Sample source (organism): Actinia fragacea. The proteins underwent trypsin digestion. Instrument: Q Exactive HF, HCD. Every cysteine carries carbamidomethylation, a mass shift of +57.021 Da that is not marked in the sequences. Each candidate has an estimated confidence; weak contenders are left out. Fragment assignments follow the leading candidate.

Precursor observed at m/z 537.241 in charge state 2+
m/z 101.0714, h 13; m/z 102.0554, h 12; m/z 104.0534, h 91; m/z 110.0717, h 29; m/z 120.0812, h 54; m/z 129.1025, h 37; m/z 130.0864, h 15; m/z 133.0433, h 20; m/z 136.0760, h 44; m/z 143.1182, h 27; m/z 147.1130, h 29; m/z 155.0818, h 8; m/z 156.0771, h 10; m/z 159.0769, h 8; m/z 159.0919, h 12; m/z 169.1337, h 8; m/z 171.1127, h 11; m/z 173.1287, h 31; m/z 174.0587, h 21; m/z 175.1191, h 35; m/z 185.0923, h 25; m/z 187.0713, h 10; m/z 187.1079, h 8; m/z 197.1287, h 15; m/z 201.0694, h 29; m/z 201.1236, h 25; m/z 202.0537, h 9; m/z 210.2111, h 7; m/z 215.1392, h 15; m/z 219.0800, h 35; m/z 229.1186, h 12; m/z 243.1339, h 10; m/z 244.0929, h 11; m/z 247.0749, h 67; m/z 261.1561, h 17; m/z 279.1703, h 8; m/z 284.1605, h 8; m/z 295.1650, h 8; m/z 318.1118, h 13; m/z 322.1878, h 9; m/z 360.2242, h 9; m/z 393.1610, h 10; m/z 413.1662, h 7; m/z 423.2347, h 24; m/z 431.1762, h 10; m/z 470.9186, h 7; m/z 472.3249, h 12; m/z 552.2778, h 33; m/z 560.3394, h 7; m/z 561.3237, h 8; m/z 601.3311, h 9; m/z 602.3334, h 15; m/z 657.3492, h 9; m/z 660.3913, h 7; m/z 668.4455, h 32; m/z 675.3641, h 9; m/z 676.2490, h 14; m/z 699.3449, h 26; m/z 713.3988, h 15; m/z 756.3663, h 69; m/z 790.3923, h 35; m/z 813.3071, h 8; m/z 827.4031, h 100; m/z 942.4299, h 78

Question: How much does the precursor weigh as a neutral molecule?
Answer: A neutral mass of 1072.467 Da follows from (m/z − 1.00728) × 2.

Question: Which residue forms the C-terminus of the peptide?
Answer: Arginine (R).

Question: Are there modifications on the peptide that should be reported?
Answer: No modification to report.

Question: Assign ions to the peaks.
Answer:
m/z 175.12: y1
m/z 322.19: y2
m/z 423.23: y3
m/z 552.28: y4
m/z 699.34: y5
m/z 756.37: y6
m/z 827.40: y7
m/z 942.43: y8
m/z 247.07: b2
m/z 318.11: b3
m/z 219.08: a2
m/z 159.08: internal DA-CO
m/z 187.07: internal DA
m/z 244.09: internal DAG
m/z 102.06: E immonium
m/z 104.05: M immonium
m/z 120.08: F immonium

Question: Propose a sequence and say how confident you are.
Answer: MDAGFETFR (99%)

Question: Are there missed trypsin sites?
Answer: Missed sites: 0.

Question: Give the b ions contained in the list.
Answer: b2 and b3.